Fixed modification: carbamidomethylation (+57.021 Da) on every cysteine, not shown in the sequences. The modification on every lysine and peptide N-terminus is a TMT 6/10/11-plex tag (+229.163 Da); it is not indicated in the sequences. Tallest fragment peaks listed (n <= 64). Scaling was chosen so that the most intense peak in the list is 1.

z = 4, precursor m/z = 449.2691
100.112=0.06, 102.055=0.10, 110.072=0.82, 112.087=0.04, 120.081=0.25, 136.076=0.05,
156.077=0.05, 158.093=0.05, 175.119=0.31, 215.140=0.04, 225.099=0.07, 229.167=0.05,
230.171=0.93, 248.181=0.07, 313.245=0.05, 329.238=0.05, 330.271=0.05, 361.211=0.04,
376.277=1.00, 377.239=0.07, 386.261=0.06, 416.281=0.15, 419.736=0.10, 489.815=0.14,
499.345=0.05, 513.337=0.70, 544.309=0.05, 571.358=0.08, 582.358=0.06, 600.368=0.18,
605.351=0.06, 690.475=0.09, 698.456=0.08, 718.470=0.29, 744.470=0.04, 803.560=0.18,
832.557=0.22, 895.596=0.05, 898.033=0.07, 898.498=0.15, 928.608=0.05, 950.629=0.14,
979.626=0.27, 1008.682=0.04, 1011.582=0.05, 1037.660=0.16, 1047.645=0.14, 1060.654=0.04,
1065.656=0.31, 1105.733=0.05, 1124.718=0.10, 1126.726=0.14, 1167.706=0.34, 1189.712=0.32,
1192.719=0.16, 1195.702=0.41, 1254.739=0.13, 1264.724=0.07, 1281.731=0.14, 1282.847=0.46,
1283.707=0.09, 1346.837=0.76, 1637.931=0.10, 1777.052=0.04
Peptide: MKIFSESHK
Confidence in the match: very strong
Elemental formula: C73[13C]12H139N16[15N]3O20S | Backbone bonds with an ion: 8 of 8 | Source protein: Integrator complex subunit 13 (INTS13, Q9NVM9) | Neutral mass: 1793.047 Da | Order not fixed by the main ion series: none
Assigned peaks: imm. E 102.055, imm. H 110.072, imm. F 120.081, tag ion 230.171, b1 361.211, y1 376.277, b3^2 416.281, b4^2 489.815, y2 513.337, y3-H2O 582.358, y3 600.368, a2 690.475, b2 718.470, a3 803.560, a5 1037.660, b5-H2O 1047.645, b5 1065.656, b7 1281.731

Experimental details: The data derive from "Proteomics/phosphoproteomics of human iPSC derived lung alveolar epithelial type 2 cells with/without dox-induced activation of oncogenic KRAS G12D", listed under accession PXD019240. Origin (species): Homo sapiens. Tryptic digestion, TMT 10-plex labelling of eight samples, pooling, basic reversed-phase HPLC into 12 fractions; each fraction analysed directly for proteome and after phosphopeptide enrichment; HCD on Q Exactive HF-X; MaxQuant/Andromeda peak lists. Sample details: strain: iPSC line with NKX2-1 GFP and SFTPC tdTomato reporters; material: iPSC-derived alveolar epithelial type 2 cells; genotype: doxycycline-inducible KRAS G12D in AAVS1; extract: whole proteome; tmt mix: doxycycline vs vehicle. Proteins were digested with trypsin. Data acquired on Q Exactive HF-X. Fragment m/z values are singly charged equivalents where a charge could be assigned, and as recorded otherwise.